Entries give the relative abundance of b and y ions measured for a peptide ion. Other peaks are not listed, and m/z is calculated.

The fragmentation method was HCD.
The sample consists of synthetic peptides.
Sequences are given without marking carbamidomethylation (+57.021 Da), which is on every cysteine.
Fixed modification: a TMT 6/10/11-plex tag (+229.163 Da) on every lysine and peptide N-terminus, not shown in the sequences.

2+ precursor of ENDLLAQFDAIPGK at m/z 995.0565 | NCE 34
- 359.213 = 0.05 = b1
- 376.276 = 0.08 = y1
- 433.297 = 0.02 = y2
- 473.256 = 0.03 = b2
- 530.350 = 1.00 = y3
- 588.283 = 0.26 = b3
- 643.434 = 0.07 = y4
- 701.367 = 0.15 = b4
- 714.471 = 0.12 = y5
- 814.451 = 0.20 = b5
- 829.498 = 0.05 = y6
- 885.488 = 0.14 = b6
- 976.567 = 0.05 = y7
- 1013.547 = 0.10 = b7
- 1104.625 = 0.04 = y8
- 1160.615 = 0.03 = b8
- 1175.662 = 0.07 = y9
- 1275.642 = 0.13 = b9
- 1288.746 = 0.02 = y10
- 1346.679 = 0.14 = b10
- 1401.830 = 0.04 = y11
- 1459.763 = 0.15 = b11

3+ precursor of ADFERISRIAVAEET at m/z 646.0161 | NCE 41
- 120.066 = 0.47 = y1
- 249.108 = 0.04 = y2
- 301.207 = 0.13 = b1
- 378.151 = 0.01 = y3
- 416.234 = 1.00 = b2
- 424.727 = 0.20 = b5(2+)
- 481.269 = 0.03 = b6(2+)
- 524.785 = 0.05 = b7(2+)
- 563.303 = 0.54 = b3
- 602.835 = 0.05 = b8(2+)
- 622.852 = 0.22 = y11(2+)
- 659.377 = 0.02 = b9(2+)
- 687.373 = 0.38 = y12(2+)
- 692.345 = 0.15 = b4
- 694.896 = 0.07 = b10(2+)
- 744.430 = 0.06 = b11(2+)
- 760.907 = 0.28 = y13(2+)
- 779.949 = 0.05 = b12(2+)
- 818.420 = 0.04 = y14(2+)
- 844.470 = 0.07 = b13(2+)
- 888.479 = 0.02 = y8
- 908.991 = 0.02 = b14(2+)
- 975.511 = 0.04 = y9
- 1088.595 = 0.06 = y10

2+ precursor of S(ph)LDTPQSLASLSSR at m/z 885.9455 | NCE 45
- 175.119 = 1.00 = y1
- 262.151 = 0.28 = y2
- 349.183 = 0.29 = y3
- 397.169 = 0.31 = b1
- 462.267 = 0.21 = y4
- 523.285 = 0.03 = y10(2+)
- 549.299 = 0.28 = y5
- 620.336 = 0.25 = y6
- 625.280 = 0.16 = b3
- 726.327 = 0.10 = b4
- 733.420 = 0.17 = y7
- 820.452 = 0.24 = y8
- 948.511 = 0.06 = y9
- 1045.564 = 0.52 = y10
- 1146.611 = 0.39 = y11
- 1261.638 = 0.09 = y12

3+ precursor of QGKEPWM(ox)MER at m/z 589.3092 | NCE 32
- 175.119 = 0.76 = y1
- 304.162 = 0.03 = y2
- 358.229 = 0.15 = b1
- 386.758 = 0.10 = b3(2+)
- 415.250 = 0.02 = b2
- 433.188 = 0.02 = y6(2+)
- 435.202 = 0.05 = y3
- 451.279 = 1.00 = b4(2+)
- 499.805 = 0.11 = b5(2+)
- 582.237 = 0.02 = y4
- 592.845 = 0.44 = b6(2+)
- 666.363 = 0.27 = b7(2+)
- 704.849 = 0.15 = y9(2+)
- 731.883 = 0.14 = b8(2+)
- 796.404 = 0.35 = b9(2+)
- 865.370 = 0.16 = y6
- 901.551 = 0.03 = b4

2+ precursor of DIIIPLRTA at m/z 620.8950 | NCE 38
- 191.103 = 0.12 = y2
- 345.197 = 0.72 = b1
- 347.204 = 0.07 = y3
- 458.281 = 0.53 = b2
- 460.288 = 0.02 = y4
- 525.847 = 0.28 = b7(2+)
- 557.341 = 0.32 = y5
- 571.365 = 1.00 = b3
- 576.371 = 0.05 = b8(2+)
- 670.425 = 0.15 = y6
- 684.449 = 0.83 = b4
- 781.502 = 0.03 = b5
- 783.509 = 0.17 = y7
- 894.586 = 0.06 = b6
- 896.593 = 0.38 = y8

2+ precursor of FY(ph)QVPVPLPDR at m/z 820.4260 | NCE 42
- 175.119 = 1.00 = y1
- 290.146 = 0.03 = y2
- 377.239 = 0.42 = b1
- 387.199 = 0.47 = y3
- 500.283 = 0.05 = y4
- 597.336 = 0.52 = y5
- 620.268 = 0.29 = b2
- 696.404 = 0.06 = y6
- 748.327 = 0.74 = b3
- 793.457 = 0.50 = y7
- 847.395 = 0.61 = b4
- 892.525 = 0.10 = y8
- 944.448 = 0.05 = b5
- 1020.584 = 0.05 = y9
- 1043.516 = 0.14 = b6
- 1253.653 = 0.01 = b8
- 1263.613 = 0.04 = y10
- 1465.733 = 0.04 = b10

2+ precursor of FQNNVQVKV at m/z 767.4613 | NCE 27
- 377.239 = 0.27 = b1
- 475.344 = 0.32 = y2
- 505.297 = 0.14 = b2
- 574.413 = 0.15 = y3
- 619.340 = 0.07 = b3
- 702.471 = 0.23 = y4
- 708.922 = 1.00 = b8(2+)
- 733.383 = 0.11 = b4
- 801.540 = 0.09 = y5
- 832.451 = 0.14 = b5
- 915.582 = 0.06 = y6
- 960.510 = 0.10 = b6
- 1029.625 = 0.08 = y7
- 1059.578 = 0.12 = b7
- 1157.684 = 0.11 = y8